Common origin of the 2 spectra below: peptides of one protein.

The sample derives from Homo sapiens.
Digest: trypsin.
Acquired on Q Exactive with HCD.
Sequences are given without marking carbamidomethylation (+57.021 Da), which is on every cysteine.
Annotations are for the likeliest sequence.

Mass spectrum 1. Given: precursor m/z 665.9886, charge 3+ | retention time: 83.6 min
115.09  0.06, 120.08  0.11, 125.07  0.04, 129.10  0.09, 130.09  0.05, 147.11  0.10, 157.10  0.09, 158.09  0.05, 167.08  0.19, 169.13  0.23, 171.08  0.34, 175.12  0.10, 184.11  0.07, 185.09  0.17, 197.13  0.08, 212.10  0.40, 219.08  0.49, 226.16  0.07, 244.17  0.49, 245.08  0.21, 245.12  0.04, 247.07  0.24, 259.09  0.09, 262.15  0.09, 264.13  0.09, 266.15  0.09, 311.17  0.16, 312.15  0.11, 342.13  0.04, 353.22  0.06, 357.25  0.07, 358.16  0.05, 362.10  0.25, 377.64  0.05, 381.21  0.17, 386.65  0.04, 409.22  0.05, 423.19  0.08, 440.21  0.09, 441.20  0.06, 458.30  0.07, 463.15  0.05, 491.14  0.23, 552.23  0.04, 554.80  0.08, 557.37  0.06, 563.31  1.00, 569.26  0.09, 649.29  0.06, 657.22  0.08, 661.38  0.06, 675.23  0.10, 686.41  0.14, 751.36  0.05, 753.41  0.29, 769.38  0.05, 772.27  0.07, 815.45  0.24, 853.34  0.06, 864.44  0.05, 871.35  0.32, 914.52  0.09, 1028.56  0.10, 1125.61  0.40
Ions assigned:
147.11  y1 +K
244.17  y2 +P
357.25  y3 +L
458.30  y4 +T
557.37  y5 +V
686.41  y6 +E
815.45  y7 +E
914.52  y8 +V
1028.56  y9 +N
1125.61  y10 +P
563.31  y10(2+)
661.38  y12(2+) +PV
753.41  y14(2+) +PS
247.07  b2 +DM
362.10  b3 +D
491.14  b4 +E
675.23  b6 +PS
772.27  b7 +P
871.35  b8 +V
129.10  y1-18
130.09  y1-17
226.16  y2-18
554.80  y10-17(2+)
657.22  b6-18
853.34  b8-18
219.08  a2
463.15  a4
157.10  PS-28 internal
167.08  PS-18 internal
169.13  PV-28 internal
184.11  PN-28 internal
185.09  PS internal
197.13  PV internal
212.10  PN internal
245.08  DE internal
259.09  EE internal
311.17  VPN internal
342.13  DEP internal
358.16  VEE internal
381.21  PSPV internal
440.21  PNVE internal
569.26  PNVEE internal
Candidate sequences: {"DMDEPSPVPNVEEVTLPK": "99%"}

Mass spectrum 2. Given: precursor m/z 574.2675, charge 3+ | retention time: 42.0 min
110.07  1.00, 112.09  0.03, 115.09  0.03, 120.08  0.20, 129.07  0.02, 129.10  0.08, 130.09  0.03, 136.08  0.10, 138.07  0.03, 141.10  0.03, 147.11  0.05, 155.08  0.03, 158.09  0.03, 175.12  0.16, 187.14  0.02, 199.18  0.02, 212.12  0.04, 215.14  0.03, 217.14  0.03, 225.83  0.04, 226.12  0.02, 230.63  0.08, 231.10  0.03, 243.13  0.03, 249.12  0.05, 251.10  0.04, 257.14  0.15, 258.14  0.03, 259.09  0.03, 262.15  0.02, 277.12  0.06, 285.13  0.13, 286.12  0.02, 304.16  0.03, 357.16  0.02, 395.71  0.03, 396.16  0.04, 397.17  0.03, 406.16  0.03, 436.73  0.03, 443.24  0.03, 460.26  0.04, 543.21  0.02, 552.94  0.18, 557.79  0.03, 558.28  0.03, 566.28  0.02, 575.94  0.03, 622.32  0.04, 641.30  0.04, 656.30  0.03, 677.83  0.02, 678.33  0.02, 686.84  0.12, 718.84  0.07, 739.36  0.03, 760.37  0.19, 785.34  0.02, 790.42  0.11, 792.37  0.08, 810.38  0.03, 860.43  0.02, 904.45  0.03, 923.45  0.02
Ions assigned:
175.12  y1 +R
304.16  y2 +E
460.26  y3 +R
230.63  y3(2+)
718.84  y11(2+)
792.37  y12(2+) +F
285.13  b2 +HF
656.30  b5 +EEL
785.34  b6 +E
158.09  y1-17
443.24  y3-17
686.84  y11-64(2+)
760.37  y12-64(2+)
396.16  b3-18
257.14  a2
552.94  precursor-64(3+)
187.14  TI-28 internal
215.14  TI internal
231.10  ET internal
243.13  EL internal
249.12  FE-28 internal
259.09  EE internal
277.12  FE internal
406.16  FEE internal
110.07  imm. H
112.09  imm. R-17
120.08  imm. F
Candidate sequences: {"HFEELETIM(ox)DRER": "99%"}

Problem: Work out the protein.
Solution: SWI/SNF complex subunit SMARCC2 (SMARCC2, Q8TAQ2).

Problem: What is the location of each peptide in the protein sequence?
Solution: DMDEPSPVPNVEEVTLPK (342-359), HFEELETIMDRER (905-917).

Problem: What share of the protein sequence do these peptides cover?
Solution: Sequence coverage: 31/1214 residues, 3%.